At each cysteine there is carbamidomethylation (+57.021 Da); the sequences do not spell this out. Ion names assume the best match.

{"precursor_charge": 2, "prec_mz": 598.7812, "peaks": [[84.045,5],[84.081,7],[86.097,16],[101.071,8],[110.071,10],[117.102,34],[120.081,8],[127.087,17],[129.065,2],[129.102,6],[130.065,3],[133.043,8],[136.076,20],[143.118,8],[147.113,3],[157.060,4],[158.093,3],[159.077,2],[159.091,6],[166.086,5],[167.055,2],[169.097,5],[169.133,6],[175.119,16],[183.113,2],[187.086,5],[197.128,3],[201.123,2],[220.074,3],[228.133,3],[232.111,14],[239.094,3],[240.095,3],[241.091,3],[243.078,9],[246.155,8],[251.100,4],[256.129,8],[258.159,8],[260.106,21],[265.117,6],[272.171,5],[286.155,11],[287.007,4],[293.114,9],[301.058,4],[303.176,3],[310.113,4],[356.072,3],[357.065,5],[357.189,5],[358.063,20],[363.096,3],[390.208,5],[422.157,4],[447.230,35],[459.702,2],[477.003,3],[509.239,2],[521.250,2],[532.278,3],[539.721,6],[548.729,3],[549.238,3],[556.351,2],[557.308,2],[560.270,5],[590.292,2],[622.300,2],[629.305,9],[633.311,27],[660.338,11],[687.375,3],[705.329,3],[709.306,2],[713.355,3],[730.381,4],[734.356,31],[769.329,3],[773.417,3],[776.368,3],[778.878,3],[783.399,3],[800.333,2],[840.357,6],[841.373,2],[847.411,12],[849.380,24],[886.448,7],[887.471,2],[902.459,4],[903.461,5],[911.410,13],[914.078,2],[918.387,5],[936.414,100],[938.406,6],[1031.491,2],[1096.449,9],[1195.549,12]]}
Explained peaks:
y1	175.12
y8	911.41
y8-CH4SO	847.41
b2	286.16
Q immonium	101.07
a2	258.16
y7	840.36
W immonium	159.09
b3	357.19
Q-NH3 immonium	84.05
y7-CH4SO	776.37
y1-NH3	158.09
y6	769.33
y2	303.18
y9++	549.24
y6-CH4SO	705.33
y4	521.25
y5	622.30
Candidate peptides:
* VWAAM[Oxidation]TAM[Oxidation]QR - fairly confident
Modified residues: oxidation on M5 and oxidation on M8 | Calculated monoisotopic mass: 1195.5478 Da | Mass error: +0.0 ppm | Residues whose order the peaks leave open: A7-M8

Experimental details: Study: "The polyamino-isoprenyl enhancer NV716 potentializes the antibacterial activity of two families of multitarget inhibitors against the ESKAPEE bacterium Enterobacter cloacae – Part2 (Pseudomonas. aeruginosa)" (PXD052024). Sample source (organism): Pseudomonas aeruginosa BWHPSA046. Sample details: strain: PAO1; material: total cell lysate; extract: streptavidin enrichment of desthiobiotin-clicked proteins. Peptides were generated by digestion with trypsin. Which instrument? Q Exactive Plus. Where isotope peaks gave a fragment's charge, it was converted to its singly charged m/z.